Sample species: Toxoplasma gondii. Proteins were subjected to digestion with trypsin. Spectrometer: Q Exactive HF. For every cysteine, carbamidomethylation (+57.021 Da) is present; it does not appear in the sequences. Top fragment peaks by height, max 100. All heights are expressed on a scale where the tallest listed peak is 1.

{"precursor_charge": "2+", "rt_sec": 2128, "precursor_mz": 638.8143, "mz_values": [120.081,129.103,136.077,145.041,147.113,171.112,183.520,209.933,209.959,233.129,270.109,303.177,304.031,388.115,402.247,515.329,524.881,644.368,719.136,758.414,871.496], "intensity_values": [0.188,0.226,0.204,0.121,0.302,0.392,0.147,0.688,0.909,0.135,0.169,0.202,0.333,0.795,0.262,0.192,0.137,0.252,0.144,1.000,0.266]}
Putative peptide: EEM[+15.9949]INELVQR
Estimated confidence: confident, 99%
Theoretical neutral mass: 1275.6129 Da | Explained intensity: 42% | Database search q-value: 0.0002 | From protein: Ribosomal protein RPL7 (RPL7, A0A125YUF7) | Protein's organism: Toxoplasma gondii | Residues whose order the peaks leave open: E1-M3, Q9-R10
Fragment annotation:
mz,ion
758.414,y6
388.115,b3-18
871.496,y7
402.247,y3
644.368,y5
303.177,y2
515.329,y4